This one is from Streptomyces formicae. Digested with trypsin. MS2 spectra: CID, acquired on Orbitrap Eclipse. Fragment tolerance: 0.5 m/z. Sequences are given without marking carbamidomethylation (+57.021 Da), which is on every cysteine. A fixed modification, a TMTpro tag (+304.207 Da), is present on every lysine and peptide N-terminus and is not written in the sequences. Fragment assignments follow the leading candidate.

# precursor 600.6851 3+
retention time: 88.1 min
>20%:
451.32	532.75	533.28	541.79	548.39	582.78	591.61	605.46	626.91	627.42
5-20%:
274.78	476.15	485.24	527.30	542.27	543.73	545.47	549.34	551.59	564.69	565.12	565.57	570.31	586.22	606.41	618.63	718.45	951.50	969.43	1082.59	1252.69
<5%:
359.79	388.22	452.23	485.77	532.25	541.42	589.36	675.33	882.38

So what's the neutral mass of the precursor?
In daltons, 1799.033, from (m/z − 1.00728) × 3.

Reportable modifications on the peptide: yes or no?
No.

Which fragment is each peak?
y1 +K	451.32
y2 +P	548.39
y2++	274.78
y3 +G	605.46
y4 +I	718.45
y4++	359.79
y7++ +FSL	533.28
y8++ +V	582.78
b5	882.38
b6 +S	969.43
b6++	485.24
b7 +L	1082.59
b7++	541.79
b9 +IG	1252.69
b9++	626.91
b6-H2O	951.50
b7-H2O++	532.75
b8-H2O++	589.36
y1 M+1	452.23
y2 M+1	549.34
y3 M+1	606.41

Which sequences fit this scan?
ESDVFSLIGPK (near certain, 99%)

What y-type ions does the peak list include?
y1, y2, y3, y4, y7 and y8.

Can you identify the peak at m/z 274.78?
The signal at m/z 274.78 is annotated y2++: the last 2 residues (PK), charge 2+.

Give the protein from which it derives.
DNA 3'-5' helicase (KY5_3639c, A0A291QB03), residues 332 to 342 (other genes whose proteins hold it: 1).

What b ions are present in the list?
b5, b6, b7 and b9.